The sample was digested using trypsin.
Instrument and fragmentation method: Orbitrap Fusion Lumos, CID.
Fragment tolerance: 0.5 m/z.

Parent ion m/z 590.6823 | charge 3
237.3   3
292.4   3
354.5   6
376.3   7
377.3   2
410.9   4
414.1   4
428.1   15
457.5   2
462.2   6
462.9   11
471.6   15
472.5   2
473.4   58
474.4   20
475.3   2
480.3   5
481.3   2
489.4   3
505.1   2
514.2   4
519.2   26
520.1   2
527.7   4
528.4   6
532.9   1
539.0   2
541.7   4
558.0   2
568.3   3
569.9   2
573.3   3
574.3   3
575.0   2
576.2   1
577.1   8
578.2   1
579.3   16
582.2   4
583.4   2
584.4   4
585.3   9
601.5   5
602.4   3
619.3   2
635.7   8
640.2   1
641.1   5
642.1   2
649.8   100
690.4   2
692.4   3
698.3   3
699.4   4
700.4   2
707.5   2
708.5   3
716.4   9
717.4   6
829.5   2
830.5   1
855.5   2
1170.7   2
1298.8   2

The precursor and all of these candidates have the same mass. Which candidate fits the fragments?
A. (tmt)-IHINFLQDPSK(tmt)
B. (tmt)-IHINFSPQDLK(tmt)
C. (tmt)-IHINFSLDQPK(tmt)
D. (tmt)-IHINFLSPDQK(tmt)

C

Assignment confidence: secure
Fragment assignments:
  237.3 y2(2+)
  354.5 b4(2+)
  376.3 y1
  377.3 y1 13C
  428.1 b5(2+)
  471.6 b6(2+)
  473.4 y2
  474.4 y2 13C
  480.3 b2
  481.3 b2 13C
  519.2 b7-18(2+) or b7-17(2+)
  577.1 b8-17(2+)
  584.4 y3-17
  585.3 b8(2+)
  601.5 y3
  649.8 b9(2+)
  699.4 y4-17
  707.5 b4
  716.4 y4
  829.5 y5